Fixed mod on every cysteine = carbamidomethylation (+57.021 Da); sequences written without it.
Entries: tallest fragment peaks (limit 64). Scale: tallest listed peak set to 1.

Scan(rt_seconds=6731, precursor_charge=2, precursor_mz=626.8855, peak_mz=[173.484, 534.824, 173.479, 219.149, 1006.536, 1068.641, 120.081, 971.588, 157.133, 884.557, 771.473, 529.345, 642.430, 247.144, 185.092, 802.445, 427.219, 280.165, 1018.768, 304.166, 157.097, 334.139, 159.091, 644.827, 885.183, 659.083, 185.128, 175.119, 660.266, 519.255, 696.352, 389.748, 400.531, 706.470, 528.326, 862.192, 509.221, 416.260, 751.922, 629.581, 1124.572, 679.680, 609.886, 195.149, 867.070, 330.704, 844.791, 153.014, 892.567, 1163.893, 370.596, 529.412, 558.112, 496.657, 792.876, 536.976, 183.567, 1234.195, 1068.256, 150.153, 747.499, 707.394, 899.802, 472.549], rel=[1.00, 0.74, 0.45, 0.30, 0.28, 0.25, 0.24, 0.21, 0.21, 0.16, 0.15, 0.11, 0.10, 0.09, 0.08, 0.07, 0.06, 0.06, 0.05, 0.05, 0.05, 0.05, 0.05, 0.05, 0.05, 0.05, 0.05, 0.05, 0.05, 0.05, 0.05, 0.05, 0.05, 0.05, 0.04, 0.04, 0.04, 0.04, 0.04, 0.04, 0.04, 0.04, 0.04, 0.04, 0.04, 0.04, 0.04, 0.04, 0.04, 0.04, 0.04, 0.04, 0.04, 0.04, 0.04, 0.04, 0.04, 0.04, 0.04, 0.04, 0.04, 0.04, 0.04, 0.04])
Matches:
1. AIPSLELLLQR, probability 99%
Mass error: +1.1 ppm; Bonds covered: 8 of 10; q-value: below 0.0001; Protein match: Flavodoxin-like domain-containing protein (CHLRE_12g531900v5, A0A2K3D4W9); Residues: 159-169; Observed mass: 1251.756 Da; Residues whose order the peaks leave open: A1-I2, L9-Q10
Interpreted peaks:
  175.119 y1 +R
  416.260 y3 +LQ
  529.345 y4 +L
  642.430 y5 +L
  771.473 y6 +E
  884.557 y7 +L
  971.588 y8 +S
  1068.641 y9 +P
  534.824 y9(2+)
  185.128 b2 +AI
  157.133 a2
  427.219 int PSLE

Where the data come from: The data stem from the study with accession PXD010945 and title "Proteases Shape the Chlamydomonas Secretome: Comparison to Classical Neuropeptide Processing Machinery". The sample originates from Chlamydomonas reinhardtii. The sample: material: soluble secretome of mating gametes; extract: SDS-PAGE gel slice, tryptic digest. The peptides result from digestion with trypsin. Mass spectrometer: Orbitrap Fusion. Fragmentation method: HCD.